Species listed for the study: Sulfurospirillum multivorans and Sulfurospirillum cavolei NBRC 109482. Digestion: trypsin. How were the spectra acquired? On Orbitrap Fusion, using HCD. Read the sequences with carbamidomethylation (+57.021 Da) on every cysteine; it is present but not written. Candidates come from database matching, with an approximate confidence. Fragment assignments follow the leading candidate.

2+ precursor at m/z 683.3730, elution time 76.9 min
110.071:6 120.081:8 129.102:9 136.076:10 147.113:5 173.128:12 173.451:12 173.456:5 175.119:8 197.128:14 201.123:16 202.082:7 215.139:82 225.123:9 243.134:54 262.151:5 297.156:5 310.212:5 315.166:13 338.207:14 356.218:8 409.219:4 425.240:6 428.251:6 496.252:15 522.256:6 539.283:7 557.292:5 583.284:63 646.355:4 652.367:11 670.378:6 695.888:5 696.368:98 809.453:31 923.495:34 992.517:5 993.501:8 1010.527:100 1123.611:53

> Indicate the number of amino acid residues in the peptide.
The peptide has 12 residues.

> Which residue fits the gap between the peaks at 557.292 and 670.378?
A residue mass of 113.084, that of leucine or isoleucine (L/I), matches the observed gap of 113.086.

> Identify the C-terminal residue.
R (arginine).

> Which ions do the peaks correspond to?
m/z 175.119: y1
m/z 262.151: y2
m/z 409.219: y3
m/z 496.252: y4
m/z 583.284: y5
m/z 696.368: y6
m/z 809.453: y7
m/z 923.495: y8
m/z 1010.527: y9
m/z 1123.611: y10
m/z 243.134: b2
m/z 356.218: b3
m/z 557.292: b5
m/z 670.378: b6
m/z 992.517: y9-H2O
m/z 993.501: y9-NH3
m/z 225.123: b2-H2O
m/z 338.207: b3-H2O
m/z 425.240: b4-H2O
m/z 539.283: b5-H2O
m/z 652.367: b6-H2O
m/z 215.139: a2
m/z 173.128: internal IS-CO
m/z 201.123: internal IS
m/z 202.082: internal SN
m/z 297.156: internal ISN-H2O
m/z 315.166: internal ISN
m/z 428.251: internal IISN
m/z 120.081: Imm-F

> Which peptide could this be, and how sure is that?
EIISNILSSFSR
Confidence: confident
Other possibilities: none close

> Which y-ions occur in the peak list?
y1, y2, y3, y4, y5, y6, y7, y8, y9 and y10.

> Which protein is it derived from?
Flagellar motor switch protein FliN (SMUL_0383, A0AA86DYI2, Sulfurospirillum multivorans), residues 97 to 108.

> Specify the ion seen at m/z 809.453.
m/z: 809.453 | Ion: y7 | Description: the last 7 residues (ILSSFSR), charge 1+